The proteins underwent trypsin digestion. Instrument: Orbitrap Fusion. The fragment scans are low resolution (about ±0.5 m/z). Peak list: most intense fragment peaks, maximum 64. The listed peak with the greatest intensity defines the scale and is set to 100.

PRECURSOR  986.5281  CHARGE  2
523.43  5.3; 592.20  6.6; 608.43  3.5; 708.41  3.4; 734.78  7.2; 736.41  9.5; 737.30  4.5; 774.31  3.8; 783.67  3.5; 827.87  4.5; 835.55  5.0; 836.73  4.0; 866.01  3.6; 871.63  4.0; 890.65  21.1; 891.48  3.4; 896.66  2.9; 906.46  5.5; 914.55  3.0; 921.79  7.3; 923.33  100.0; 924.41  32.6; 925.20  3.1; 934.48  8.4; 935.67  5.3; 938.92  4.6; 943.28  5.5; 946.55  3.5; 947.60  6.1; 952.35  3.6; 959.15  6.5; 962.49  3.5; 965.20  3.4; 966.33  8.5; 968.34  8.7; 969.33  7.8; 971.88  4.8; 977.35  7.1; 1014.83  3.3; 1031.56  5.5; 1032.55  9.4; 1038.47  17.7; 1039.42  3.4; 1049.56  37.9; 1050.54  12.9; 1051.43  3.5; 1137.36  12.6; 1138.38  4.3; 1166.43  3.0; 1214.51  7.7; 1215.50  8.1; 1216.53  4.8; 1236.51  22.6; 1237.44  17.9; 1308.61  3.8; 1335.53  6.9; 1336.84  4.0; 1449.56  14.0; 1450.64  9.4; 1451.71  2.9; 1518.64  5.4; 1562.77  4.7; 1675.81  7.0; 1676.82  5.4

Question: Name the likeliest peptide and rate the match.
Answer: KPALINVVVDPYAGSESGR (confidence 99%)

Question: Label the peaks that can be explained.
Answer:
b5 523.43
y6 592.20
a7 708.41
b7 736.41
b7 13C 737.30
b8 835.55
y9 923.33
y9 13C 924.41
b9 934.48
b9 13C 935.67
b10-H2O 1031.56
b10-NH3 1032.55
y10 1038.47
y10 13C 1039.42
b10 1049.56
b10 13C 1050.54
y11 1137.36
y11 13C 1138.38
y12 1236.51
y12 13C 1237.44
y13 1335.53
y14 1449.56
y14 13C 1450.64
y15 1562.77
y16 1675.81
y16 13C 1676.82

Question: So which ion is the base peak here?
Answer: The identity of the m/z 923.33 peak is y9: the last 9 residues (PYAGSESGR), charge 1+.

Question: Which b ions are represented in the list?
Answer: b5, b7, b8, b9 and b10.

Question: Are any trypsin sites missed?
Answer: No, none.

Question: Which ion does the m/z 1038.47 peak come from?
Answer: At m/z 1038.47 the ion is y10, which denotes the last 10 residues (DPYAGSESGR), charge 1+.